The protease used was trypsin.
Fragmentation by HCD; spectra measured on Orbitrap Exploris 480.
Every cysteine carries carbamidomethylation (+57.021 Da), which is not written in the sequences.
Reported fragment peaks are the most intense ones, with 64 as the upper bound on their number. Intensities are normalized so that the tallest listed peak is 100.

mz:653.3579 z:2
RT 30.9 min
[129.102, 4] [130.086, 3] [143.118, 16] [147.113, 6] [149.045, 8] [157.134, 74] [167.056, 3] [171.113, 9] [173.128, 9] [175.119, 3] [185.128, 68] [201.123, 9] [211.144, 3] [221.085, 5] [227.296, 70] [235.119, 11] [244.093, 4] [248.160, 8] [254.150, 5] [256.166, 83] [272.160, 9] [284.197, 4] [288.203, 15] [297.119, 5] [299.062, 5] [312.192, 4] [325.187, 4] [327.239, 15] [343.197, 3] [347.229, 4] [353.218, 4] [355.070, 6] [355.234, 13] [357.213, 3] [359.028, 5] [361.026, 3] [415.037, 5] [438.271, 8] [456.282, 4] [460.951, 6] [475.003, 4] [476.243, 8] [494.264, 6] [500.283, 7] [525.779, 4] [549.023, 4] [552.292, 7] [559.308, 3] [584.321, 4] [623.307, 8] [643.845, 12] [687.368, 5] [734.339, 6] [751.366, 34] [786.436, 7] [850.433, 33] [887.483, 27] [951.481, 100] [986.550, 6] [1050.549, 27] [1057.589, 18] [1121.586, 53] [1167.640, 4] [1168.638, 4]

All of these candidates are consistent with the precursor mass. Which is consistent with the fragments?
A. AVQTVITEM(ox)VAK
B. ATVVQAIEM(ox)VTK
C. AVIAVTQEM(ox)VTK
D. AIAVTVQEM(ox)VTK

Answer: D
Tally of matched b and y ions: 2 for A, 6 for B, 11 for C and 16 for D.

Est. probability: 0.99
Peaks accounted for:
- y1-18, 129.10
- y1-17, 130.09
- int. AV-28, 143.12
- y1, 147.11
- a2, 157.13
- int. AV, 171.11
- int. VT-28, 173.13
- b2, 185.13
- int. VT, 201.12
- y2, 248.16
- int. AVT-18, 254.15
- b3, 256.17
- int. AVT, 272.16
- int. IAV, 284.20
- a4, 327.24
- y3, 347.23
- b4, 355.23
- b5-18, 438.27
- b5, 456.28
- y8(2+), 476.24
- y4, 494.26
- y9(2+), 525.78
- y10-18(2+), 552.29
- y5-64, 559.31
- y5, 623.31
- y6-64, 687.37
- y6-17, 734.34
- y6, 751.37
- y7-64, 786.44
- y7, 850.43
- y8-64, 887.48
- y8, 951.48
- y9-64, 986.55
- y9, 1050.55
- y10-64, 1057.59
- y10, 1121.59